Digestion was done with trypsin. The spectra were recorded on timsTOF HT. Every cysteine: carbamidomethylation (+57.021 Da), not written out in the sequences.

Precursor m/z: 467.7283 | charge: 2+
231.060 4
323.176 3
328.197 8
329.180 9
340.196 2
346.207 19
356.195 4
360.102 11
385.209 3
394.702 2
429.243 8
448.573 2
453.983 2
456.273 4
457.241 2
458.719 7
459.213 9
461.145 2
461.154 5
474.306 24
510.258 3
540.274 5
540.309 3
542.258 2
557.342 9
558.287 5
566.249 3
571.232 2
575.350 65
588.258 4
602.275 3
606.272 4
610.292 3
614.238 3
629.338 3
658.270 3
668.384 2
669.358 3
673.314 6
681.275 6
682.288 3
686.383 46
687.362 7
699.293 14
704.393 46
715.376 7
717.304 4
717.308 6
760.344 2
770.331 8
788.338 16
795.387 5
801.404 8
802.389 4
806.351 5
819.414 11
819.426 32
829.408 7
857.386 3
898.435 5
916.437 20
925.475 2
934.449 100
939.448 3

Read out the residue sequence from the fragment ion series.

With a charge of 2+, the precursor at m/z 467.7283 amounts to 933.442 Da as a neutral molecule.

Series: y; read from: C-terminus; start: water plus a proton (19.018):
y? 346.207: +327.189 = residues not identified by this step
y? 474.306: +128.099 = K
y? 575.350: +101.044 = T
y? 704.393: +129.043 = E
y? 819.426: +115.033 = D
Gap from the last y ion to MH+: 115.02 = D

The b ladder begins at 1.007 (a proton) and is read from the N-terminus:
b2 231.060: +230.053 = possibly D + D
b3 360.102: +129.042 = E
b4 461.154: +101.052 = T
b6 717.304: +256.150 = tentatively K + Q, order unknown
b7 788.338: +71.034 = A
MH+ - H2O - last b ion: 128.10 = K

b 717.304 plus y 346.207 differs from the neutral mass plus two protons by 128.05 = Q

With a calculated mass of 933.440 Da, DDETKQAK is the matched peptide.

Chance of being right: 0.99
Fragment annotation: 934.45 is precursor, 575.35 is y5, 686.38 is y6-H2O, 704.39 is y6, 819.43 is y7, 474.31 is y4, 346.21 is y3, 788.34 is b7, 699.29 is b6-H2O, 360.10 is b3, 459.21 is precursor-NH3^2, 557.34 is y5-H2O, 329.18 is y3-NH3, 328.20 is y3-H2O, 429.24 is internal TKQA, 801.40 is y7-H2O, 770.33 is b7-H2O, 687.36 is y6-NH3, 458.72 is precursor-H2O^2, 461.15 is b4, 231.06 is b2, 802.39 is y7-NH3, 717.30 is b6, 760.34 is a7, 571.23 is b5-H2O